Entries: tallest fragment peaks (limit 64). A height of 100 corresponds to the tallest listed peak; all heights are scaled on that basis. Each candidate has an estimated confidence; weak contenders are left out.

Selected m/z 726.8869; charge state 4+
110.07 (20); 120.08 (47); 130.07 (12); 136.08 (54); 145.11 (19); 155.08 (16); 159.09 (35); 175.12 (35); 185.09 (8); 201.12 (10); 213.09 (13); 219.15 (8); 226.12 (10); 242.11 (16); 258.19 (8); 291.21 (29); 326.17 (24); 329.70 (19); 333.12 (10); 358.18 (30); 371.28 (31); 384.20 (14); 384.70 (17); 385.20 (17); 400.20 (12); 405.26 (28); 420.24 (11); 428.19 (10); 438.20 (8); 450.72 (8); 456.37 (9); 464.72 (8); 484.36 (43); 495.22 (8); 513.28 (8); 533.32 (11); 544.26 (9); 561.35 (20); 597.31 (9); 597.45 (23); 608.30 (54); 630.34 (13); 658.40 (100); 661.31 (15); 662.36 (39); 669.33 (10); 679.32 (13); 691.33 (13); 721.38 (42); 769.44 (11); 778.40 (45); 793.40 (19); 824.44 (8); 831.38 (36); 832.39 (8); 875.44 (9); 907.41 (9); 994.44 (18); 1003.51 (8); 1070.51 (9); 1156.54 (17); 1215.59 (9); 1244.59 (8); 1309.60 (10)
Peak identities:
291.21  y1 +K(+144.10)
405.26  y2 +N
561.35  y4 +GV
658.40  y5 +P
329.70  y5++
608.30  b3 +(+144.10)-YWN
721.38  b4 +I
778.40  b5 +G
1003.51  b7 +PQ
769.44  y6-NH3
1215.59  b9-H2O
155.08  GP internal
201.12  TV internal
226.12  PQ internal
242.11  PGS internal
428.19  PGSW internal
669.33  PGSWLQ internal
120.08  Imm-F
136.08  Imm-Y
159.09  Imm-W
145.11  cleaved tag
Candidate sequences:
1) (+144.10)-YWNIGPQETVFVPGSWLQPGVNK(+144.10): 0.90
Elemental formula: C132[13C]6H202N32[15N]2O35
Theoretical neutral mass: 2903.5214 Da
Mass error: -1.0 ppm
Source protein: Beta-galactosidase (Gm1110, Q0Q237)
Organism: Mus musculus
Measured neutral mass: 2903.518 Da
Stretches of unproven order: Y1-N3, P6-Q7, E8-Q18, G20-V21

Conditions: Organism of origin: Mus musculus. Sample conditions: material: sperm; itraq mix: Cmtm4 knockout and wild type. For digestion, trypsin was used. Data were collected on Q Exactive.